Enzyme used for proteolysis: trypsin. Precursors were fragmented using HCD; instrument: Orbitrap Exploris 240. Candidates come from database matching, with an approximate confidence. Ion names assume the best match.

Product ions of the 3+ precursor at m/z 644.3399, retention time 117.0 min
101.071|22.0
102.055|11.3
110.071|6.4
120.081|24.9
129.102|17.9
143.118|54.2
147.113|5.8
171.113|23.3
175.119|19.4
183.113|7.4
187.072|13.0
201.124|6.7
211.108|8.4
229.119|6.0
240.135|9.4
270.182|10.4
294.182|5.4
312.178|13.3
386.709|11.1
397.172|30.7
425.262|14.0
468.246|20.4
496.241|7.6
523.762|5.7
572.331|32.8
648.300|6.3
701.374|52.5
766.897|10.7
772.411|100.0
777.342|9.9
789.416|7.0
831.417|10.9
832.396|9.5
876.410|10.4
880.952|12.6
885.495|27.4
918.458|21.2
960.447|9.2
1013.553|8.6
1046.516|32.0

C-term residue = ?
Arginine, R.

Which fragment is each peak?
| m/z | ion |
|---|---|
| 175.119 | y1 |
| 312.178 | y2 |
| 425.262 | y3 |
| 572.331 | y4 |
| 701.374 | y5 |
| 772.411 | y6 |
| 386.709 | y6(2+) |
| 885.495 | y7 |
| 1013.553 | y8 |
| 766.897 | y12(2+) |
| 831.417 | y13(2+) |
| 880.952 | y14(2+) |
| 171.113 | b2 |
| 270.182 | b3 |
| 789.416 | b7 |
| 918.458 | b8 |
| 1046.516 | b9 |
| 523.762 | b9(2+) |
| 143.118 | a2 |
| 201.124 | int. VE-28 |
| 211.108 | int. VE-18 |
| 229.119 | int. VE |
| 101.071 | imm Q |
| 102.055 | imm E |
| 110.071 | imm H |
| 120.081 | imm F |

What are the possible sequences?
#1 GLVEKDFEQIAEFLHR - 0.99

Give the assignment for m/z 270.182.
What appears at m/z 270.182 is b3, namely the first 3 residues (GLV), charge 1+.

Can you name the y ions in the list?
y1, y2, y3, y4, y5, y6, y7, y8, y12, y13 and y14.

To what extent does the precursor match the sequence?
The error is +1.6 ppm relative to the theoretical m/z of 644.3389.